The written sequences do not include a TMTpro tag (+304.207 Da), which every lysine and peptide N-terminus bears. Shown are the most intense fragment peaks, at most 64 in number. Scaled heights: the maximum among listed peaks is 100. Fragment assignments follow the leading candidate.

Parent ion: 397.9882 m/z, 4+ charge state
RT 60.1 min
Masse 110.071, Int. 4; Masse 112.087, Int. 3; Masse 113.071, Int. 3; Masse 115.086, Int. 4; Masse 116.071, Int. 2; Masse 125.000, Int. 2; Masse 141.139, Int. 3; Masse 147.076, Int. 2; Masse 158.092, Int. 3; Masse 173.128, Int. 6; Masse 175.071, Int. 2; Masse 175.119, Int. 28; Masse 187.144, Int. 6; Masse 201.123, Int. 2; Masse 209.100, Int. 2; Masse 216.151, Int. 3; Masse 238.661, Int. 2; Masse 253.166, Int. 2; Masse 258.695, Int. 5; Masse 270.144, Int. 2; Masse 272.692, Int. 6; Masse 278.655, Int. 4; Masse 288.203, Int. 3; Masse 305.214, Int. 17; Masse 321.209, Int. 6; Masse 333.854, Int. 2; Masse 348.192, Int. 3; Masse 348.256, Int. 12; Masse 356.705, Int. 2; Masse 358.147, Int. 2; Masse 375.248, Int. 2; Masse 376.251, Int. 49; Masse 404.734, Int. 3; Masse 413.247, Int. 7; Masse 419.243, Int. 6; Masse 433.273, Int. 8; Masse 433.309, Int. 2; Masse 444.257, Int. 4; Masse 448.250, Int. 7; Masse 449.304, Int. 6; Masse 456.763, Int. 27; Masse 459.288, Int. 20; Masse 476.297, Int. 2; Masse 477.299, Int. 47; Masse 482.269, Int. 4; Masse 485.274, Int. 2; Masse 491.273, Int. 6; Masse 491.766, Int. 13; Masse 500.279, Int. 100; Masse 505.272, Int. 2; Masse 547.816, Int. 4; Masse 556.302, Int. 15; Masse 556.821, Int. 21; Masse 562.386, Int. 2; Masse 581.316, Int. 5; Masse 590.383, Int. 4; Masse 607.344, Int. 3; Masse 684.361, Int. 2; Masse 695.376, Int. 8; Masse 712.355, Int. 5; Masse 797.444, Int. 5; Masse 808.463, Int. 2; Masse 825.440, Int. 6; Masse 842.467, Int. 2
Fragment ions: 175.119 y1 +R | 288.203 y2 +I | 419.243 y3 +M | 556.302 y4 +H | 278.655 y4²⁺ | 356.705 y5²⁺ +R | 413.247 y6²⁺ +I | 456.763 y7²⁺ +S | 500.279 y8²⁺ +S | 333.854 y8³⁺ | 556.821 y9²⁺ +L | 607.344 y10²⁺ +T | 376.251 b1 +A | 477.299 b2 +T | 590.383 b3 +L | 158.092 y1-NH3 | 270.144 y4-NH3²⁺ | 695.376 y5-NH3 | 348.192 y5-NH3²⁺ | 808.463 y6-NH3 | 404.734 y6-NH3²⁺ | 448.250 y7-NH3²⁺ | 491.273 y8-H2O²⁺ | 491.766 y8-NH3²⁺ | 547.816 y9-H2O²⁺ | 459.288 b2-H2O | 348.256 a1 | 449.304 a2 | 562.386 a3 | 147.076 internal-SS-CO | 173.128 internal-LS-CO | 175.071 internal-SS | 201.123 internal-LS | 444.257 internal-SSIR | 110.071 imm. H | 112.087 imm. R-NH3 | 305.214 cleaved tag
Candidate: ATLSSIRHMIR, confident
Modified residues: only the fixed ones
Monoisotopic mass: 1587.9204 Da
Error: +2.1 ppm
Intensity explained: 83%
Bond coverage: 10 of 10
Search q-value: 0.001
Species: Homo sapiens
Residues whose order the peaks leave open: none

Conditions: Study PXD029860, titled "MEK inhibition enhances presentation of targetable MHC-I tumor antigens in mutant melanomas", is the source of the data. The sample derives from Homo sapiens. The study asks how MEK inhibition changes the repertoire of MHC-I-presented peptides in NRAS or BRAF mutant melanoma cell lines. Quantitative immunopeptidomics, with ubiquitination and protein expression profiling, compared MEK inhibitor-treated cells with controls to find upregulated tumor antigens that can then be targeted with pMHC-specific T cell engagers and antibody drug conjugates. Recorded for this sample: strain: SK-MEL-28; material: melanoma cells. enzyme=trypsin. The spectra come from Orbitrap Exploris 480, and fragmentation was by HCD.